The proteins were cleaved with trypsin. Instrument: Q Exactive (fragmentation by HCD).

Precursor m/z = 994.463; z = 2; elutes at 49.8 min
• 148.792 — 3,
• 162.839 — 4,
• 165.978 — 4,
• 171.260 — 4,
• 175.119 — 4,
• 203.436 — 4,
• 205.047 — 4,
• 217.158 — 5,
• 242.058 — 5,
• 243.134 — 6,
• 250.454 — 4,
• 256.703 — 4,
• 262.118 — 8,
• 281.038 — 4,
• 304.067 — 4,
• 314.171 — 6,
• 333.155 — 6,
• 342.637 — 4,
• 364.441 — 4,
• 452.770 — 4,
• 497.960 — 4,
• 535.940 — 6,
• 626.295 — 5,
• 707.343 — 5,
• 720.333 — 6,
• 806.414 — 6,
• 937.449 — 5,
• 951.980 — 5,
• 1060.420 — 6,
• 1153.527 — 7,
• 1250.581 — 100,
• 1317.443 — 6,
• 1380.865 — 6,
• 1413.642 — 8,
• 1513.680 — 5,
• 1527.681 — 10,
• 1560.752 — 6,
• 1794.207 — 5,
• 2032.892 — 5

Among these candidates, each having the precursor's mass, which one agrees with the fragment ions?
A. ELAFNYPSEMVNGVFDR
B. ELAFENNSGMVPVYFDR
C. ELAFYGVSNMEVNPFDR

A.

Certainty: 99%
Assignments:
175.12 y1
243.13 b2
262.12 FN internal
314.17 b3
333.16 AFN internal
707.34 y6
720.33 b6-H2O
806.41 y7
937.45 y8
1153.53 y10
1250.58 y11
1413.64 y12
1527.68 y13